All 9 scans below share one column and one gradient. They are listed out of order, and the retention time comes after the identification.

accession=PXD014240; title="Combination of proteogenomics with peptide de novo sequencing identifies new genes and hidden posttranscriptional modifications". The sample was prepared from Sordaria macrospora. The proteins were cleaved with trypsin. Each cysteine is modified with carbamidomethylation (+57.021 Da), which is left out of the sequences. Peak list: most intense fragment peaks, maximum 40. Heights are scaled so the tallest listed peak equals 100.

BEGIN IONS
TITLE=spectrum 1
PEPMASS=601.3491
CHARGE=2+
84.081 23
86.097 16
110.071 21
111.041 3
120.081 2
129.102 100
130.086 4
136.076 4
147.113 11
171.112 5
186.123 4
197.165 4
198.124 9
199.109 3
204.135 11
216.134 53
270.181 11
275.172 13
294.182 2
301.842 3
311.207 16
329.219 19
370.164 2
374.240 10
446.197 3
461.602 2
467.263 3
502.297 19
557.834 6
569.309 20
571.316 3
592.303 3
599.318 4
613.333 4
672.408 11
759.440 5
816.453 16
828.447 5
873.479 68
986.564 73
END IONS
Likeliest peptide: SKLGGSAVGAVAGK
Posterior probability: 99%
What each peak is: 129.102 = y1-H2O+, 986.564 = y12+, 873.479 = y11+, 216.134 = b2+, 84.081 = immonium K-NH3, 329.219 = b3+, 502.297 = y6+, 816.453 = y10+, 86.097 = immonium L/I, 311.207 = b3-H2O+, 275.172 = y3+, 147.113 = y1+, 672.408 = y8+, 204.135 = y2+, 374.240 = y4+, 198.124 = b2-H2O+, 557.834 = y13++, 171.112 = internal-LG, 759.440 = y9+, 130.086 = y1-NH3+, 186.123 = y2-H2O+, 199.109 = b2-NH3+
RT: 11.4 min

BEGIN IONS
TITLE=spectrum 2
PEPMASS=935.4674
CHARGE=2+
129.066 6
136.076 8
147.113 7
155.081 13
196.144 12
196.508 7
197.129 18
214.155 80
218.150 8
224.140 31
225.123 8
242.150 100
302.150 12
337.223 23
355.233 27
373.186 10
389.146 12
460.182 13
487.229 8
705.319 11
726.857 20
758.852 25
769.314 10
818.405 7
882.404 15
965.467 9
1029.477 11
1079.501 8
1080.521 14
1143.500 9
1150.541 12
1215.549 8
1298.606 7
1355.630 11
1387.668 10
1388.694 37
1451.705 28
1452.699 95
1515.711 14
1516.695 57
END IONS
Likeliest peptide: QIIPGFANFLM[Oxidation]QM[Oxidation]EAK
Posterior probability: 99%
What each peak is: 242.150 = b2+, 214.155 = a2+, 224.140 = b2-H2O+, 1451.705 = y13-CH4SO+, 355.233 = b3+, 337.223 = b3-H2O+, 882.404 = y7+, 1515.711 = y13+, 155.081 = internal-PG, 302.150 = internal-PGF, 705.319 = y6-CH4SO+, 1029.477 = y8+, 373.186 = internal-PGFA, 769.314 = y6+, 1143.500 = y9+, 218.150 = y2+, 225.123 = b2-NH3+, 487.229 = internal-PGFAN, 147.113 = y1+, 818.405 = y7-CH4SO+
RT: 80.1 min

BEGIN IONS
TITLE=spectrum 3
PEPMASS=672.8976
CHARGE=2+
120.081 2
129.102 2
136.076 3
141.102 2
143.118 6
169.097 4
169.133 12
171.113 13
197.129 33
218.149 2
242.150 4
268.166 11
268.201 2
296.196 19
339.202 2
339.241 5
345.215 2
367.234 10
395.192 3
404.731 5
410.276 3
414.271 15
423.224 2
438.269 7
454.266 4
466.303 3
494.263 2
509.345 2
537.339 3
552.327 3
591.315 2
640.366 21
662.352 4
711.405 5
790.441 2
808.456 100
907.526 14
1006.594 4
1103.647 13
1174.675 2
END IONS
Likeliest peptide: AVAPVVPAPEPVAK
Posterior probability: 99%
What each peak is: 808.456 = y8+, 197.129 = internal-PV, 640.366 = y6+, 296.196 = internal-PVV, 414.271 = y4+, 907.526 = y9+, 171.113 = b2+, 1103.647 = y11+, 169.133 = internal-PV-CO, 268.166 = internal-VAP, 367.234 = internal-VAPV, 438.269 = b5+, 143.118 = a2+, 404.731 = y8++, 711.405 = y7+, 454.266 = y9++, 169.097 = internal-AP, 242.150 = b3+, 1006.594 = y10+, 552.327 = y11++, 537.339 = b6+, 395.192 = internal-PAPE, 410.276 = a5+, 591.315 = internal-PAPEPV, 494.263 = internal-PEPVA, 339.202 = b4+, 129.102 = y1-H2O+, 218.149 = y2+, 509.345 = a6+, 423.224 = internal-PEPV, 1174.675 = y12+, 790.441 = y8-H2O+, 141.102 = internal-AP-CO
RT: 45.7 min

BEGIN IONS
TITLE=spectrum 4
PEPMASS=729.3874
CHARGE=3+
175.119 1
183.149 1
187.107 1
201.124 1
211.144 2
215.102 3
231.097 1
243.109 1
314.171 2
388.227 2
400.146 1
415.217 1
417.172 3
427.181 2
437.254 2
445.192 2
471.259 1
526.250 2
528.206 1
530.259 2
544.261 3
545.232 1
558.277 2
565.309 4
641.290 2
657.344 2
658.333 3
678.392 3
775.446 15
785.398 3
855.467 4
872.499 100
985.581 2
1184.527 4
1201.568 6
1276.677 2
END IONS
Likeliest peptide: VDVTELQSSNQIPPLYVQR
Posterior probability: 99%
What each peak is: 872.499 = y7+, 775.446 = y6+, 1201.568 = b11+, 565.309 = y4+, 855.467 = y7-NH3+, 215.102 = b2+, 785.398 = b7+, 417.172 = internal-QSSN, 544.261 = b5+, 678.392 = y5+, 985.581 = y8+, 657.344 = b6+, 314.171 = b3+, 388.227 = y6++, 445.192 = internal-DVTE, 211.144 = internal-IP, 526.250 = b5-H2O+, 415.217 = b4+, 231.097 = internal-TE, 183.149 = internal-IP-CO, 243.109 = internal-NQ, 187.107 = a2+, 201.124 = internal-VT, 175.119 = y1+, 471.259 = internal-PPLY
RT: 70.4 min

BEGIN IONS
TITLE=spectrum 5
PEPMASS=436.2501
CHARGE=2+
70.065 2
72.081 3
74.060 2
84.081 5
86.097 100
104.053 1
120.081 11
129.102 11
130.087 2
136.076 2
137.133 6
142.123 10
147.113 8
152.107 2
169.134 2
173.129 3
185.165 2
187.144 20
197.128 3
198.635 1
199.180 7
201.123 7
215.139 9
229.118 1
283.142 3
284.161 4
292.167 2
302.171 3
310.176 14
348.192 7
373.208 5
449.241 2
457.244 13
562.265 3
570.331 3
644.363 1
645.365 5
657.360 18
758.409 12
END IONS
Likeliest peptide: ITSIFYK
Posterior probability: 99%
What each peak is: 86.097 = immonium L/I, 187.144 = a2+, 657.360 = y5+, 310.176 = y2+, 457.244 = y3+, 758.409 = y6+, 129.102 = y1-H2O+, 120.081 = immonium F, 215.139 = b2+, 147.113 = y1+, 348.192 = internal-SIF, 201.123 = internal-SI, 84.081 = immonium K-NH3, 284.161 = b3-H2O+, 570.331 = y4+, 197.128 = b2-H2O+, 302.171 = b3+, 173.129 = internal-SI-CO, 74.060 = immonium T, 136.076 = immonium Y, 292.167 = y2-H2O+, 130.087 = y1-NH3+, 449.241 = internal-TSIF
RT: 36.7 min

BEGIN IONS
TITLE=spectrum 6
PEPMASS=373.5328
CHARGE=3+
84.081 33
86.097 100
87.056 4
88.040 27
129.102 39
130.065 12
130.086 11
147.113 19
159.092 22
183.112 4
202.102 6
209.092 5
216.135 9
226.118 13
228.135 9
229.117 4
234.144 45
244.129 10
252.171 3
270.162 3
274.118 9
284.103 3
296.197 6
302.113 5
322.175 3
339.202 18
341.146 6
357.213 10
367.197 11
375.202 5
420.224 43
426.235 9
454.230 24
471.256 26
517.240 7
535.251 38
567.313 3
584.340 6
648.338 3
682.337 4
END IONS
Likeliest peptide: DKLNLDWSK
Posterior probability: 99%
What each peak is: 86.097 = immonium L/I, 234.144 = y2+, 420.224 = y3+, 129.102 = y1-H2O+, 535.251 = y4+, 84.081 = immonium K-NH3, 88.040 = a1+, 471.256 = b4+, 454.230 = b4-NH3+, 159.092 = immonium W, 147.113 = y1+, 339.202 = b3-H2O+, 226.118 = b2-H2O+, 130.086 = y1-NH3+, 357.213 = b3+, 244.129 = b2+, 274.118 = internal-WS, 216.135 = a2+, 228.135 = internal-LN, 517.240 = y4-H2O+, 202.102 = y3-NH3++, 584.340 = b5+, 302.113 = internal-DW, 87.056 = immonium N, 682.337 = b6-NH3+, 229.117 = internal-LD, 567.313 = b5-NH3+, 648.338 = y5+
RT: 35.6 min

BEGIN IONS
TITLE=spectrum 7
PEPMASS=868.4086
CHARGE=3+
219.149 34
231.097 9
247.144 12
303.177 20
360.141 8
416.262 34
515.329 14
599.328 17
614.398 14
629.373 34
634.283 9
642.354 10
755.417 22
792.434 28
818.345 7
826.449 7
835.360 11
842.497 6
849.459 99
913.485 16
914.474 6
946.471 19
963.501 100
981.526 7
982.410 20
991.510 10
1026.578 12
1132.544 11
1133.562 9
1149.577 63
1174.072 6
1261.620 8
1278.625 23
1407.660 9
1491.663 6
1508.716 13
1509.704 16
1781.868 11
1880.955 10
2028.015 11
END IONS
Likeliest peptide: FVDSNASNFLTEEWNGYNVLQR
Posterior probability: 99%
What each peak is: 963.501 = y8+, 849.459 = y7+, 1149.577 = y9+, 629.373 = y5+, 219.149 = a2+, 416.262 = y3+, 792.434 = y6+, 1278.625 = y10+, 303.177 = y2+, 946.471 = y8-NH3+, 515.329 = y4+, 1508.716 = y12+, 247.144 = b2+, 835.360 = b8+, 1132.544 = y9-NH3+, 231.097 = internal-TE, 1407.660 = y11+, 634.283 = b6+, 360.141 = internal-TEE
RT: 85.6 min

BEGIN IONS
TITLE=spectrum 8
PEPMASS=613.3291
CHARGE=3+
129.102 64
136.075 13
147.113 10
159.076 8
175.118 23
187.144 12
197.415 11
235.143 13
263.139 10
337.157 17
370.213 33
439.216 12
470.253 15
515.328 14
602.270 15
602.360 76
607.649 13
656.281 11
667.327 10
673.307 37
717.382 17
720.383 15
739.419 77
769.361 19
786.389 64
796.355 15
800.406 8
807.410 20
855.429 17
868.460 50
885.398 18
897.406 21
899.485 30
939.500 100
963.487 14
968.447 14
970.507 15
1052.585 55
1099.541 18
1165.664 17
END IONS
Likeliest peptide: KACNQALIAEHSNILR
Posterior probability: 99%
What each peak is: 939.500 = y8+, 739.419 = y6+, 602.360 = y5+, 786.389 = b7+, 1052.585 = y9+, 868.460 = y7+, 673.307 = b6+, 370.213 = y6++, 175.118 = y1+, 769.361 = b7-NH3+, 337.157 = b6++, 1165.664 = y10+, 470.253 = y8++, 970.507 = b9+, 602.270 = b5+, 515.328 = y4+, 607.649 = precursor-NH3+++, 656.281 = b6-NH3+
RT: 26.5 min

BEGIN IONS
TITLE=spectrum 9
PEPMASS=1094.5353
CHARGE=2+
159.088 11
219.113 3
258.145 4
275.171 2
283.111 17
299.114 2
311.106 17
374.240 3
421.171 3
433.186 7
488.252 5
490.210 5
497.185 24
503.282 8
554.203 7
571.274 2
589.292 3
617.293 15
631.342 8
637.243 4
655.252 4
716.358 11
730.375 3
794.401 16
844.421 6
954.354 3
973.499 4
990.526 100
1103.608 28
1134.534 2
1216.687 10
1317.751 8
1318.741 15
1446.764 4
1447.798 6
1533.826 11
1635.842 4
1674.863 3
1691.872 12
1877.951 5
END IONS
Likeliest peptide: M[Oxidation]YWGTSETLLPVYQEVQK
Posterior probability: 99%
What each peak is: 990.526 = y8+, 1103.608 = y9+, 497.185 = b3+, 283.111 = a2+, 311.106 = b2+, 794.401 = y6+, 617.293 = internal-PVYQE, 1691.872 = y15+, 1533.826 = y13+, 716.358 = internal-PVYQEV, 1216.687 = y10+, 503.282 = y4+, 1317.751 = y11+, 631.342 = y5+, 433.186 = b3-CH4SO+, 554.203 = b4+, 1877.951 = y16+, 488.252 = internal-PVYQ, 490.210 = b4-CH4SO+, 973.499 = y8-NH3+, 637.243 = b5-H2O+, 655.252 = b5+, 1446.764 = y12+, 258.145 = y2-NH3+, 1674.863 = y15-NH3+, 954.354 = b8-H2O+, 374.240 = y3+, 421.171 = internal-YQE, 275.171 = y2+
RT: 74.0 min